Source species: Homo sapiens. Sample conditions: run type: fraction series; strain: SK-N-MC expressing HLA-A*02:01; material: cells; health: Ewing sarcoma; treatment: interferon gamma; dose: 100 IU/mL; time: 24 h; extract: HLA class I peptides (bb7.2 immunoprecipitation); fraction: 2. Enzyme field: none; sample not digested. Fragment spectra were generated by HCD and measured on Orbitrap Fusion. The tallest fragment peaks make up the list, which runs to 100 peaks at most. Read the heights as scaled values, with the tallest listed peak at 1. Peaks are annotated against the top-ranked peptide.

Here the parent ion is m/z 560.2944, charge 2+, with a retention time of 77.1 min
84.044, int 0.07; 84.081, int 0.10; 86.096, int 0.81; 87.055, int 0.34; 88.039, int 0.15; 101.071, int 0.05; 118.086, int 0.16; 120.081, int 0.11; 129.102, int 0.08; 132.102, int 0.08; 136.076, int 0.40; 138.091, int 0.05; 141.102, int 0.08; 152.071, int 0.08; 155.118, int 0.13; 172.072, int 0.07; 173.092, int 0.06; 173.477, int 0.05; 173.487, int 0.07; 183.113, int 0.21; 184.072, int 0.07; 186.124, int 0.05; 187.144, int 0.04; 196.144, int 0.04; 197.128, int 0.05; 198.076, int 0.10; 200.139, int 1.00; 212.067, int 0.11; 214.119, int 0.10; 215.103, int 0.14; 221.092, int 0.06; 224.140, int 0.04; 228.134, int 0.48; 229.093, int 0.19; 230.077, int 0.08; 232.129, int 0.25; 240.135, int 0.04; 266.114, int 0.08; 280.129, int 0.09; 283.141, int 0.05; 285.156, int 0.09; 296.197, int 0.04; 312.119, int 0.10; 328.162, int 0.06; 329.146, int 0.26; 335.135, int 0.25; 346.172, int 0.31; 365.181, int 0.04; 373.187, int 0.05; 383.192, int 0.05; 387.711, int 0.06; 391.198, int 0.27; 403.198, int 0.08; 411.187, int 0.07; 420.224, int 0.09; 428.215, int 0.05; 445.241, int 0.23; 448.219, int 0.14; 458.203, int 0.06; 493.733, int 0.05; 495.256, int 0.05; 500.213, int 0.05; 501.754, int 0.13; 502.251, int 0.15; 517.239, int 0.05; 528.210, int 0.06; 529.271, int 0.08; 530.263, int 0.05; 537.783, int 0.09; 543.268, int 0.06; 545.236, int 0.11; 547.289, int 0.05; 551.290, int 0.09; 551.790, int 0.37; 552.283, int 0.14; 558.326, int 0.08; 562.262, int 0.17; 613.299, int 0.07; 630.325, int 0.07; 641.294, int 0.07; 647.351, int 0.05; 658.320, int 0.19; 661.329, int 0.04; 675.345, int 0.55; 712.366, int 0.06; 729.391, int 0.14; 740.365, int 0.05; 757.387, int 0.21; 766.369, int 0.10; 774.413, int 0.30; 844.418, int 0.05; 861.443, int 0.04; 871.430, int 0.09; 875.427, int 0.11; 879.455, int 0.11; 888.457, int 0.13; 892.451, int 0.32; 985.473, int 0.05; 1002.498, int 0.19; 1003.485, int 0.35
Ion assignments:
  118.086 y1
  232.129 y2
  346.172 y3
  445.241 y4
  558.326 y5
  729.391 y7
  892.451 y8
  228.134 b2
  391.198 b3
  448.219 b4
  562.262 b5
  675.345 b6
  774.413 b7
  888.457 b8
  1002.498 b9
  214.119 y2-H2O
  215.103 y2-NH3
  328.162 y3-H2O
  329.146 y3-NH3
  428.215 y4-NH3
  712.366 y7-NH3
  875.427 y8-NH3
  373.187 b3-H2O
  545.236 b5-NH3
  658.320 b6-NH3
  757.387 b7-NH3
  871.430 b8-NH3
  985.473 b9-NH3
  87.055 a1
  200.139 a2
  420.224 a4
  647.351 a6
  551.290 precursor-H2O++
  172.072 int(GN)
  221.092 int(YG)
  229.093 int(NN)
  285.156 int(GNI)
  335.135 int(YGN)
  86.096 imm(L/I)
  136.076 imm(Y)
Candidates:
- NLYGNIVNNV [0.99]
Modified residues: none
Chemical formula: C49H78N14O16
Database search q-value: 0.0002
Protein match: Isocitrate dehydrogenase [NAD] subunit gamma, mitochondrial (IDH3G, P51553)
Organism: Homo sapiens
Precursor neutral mass: 1118.574 Da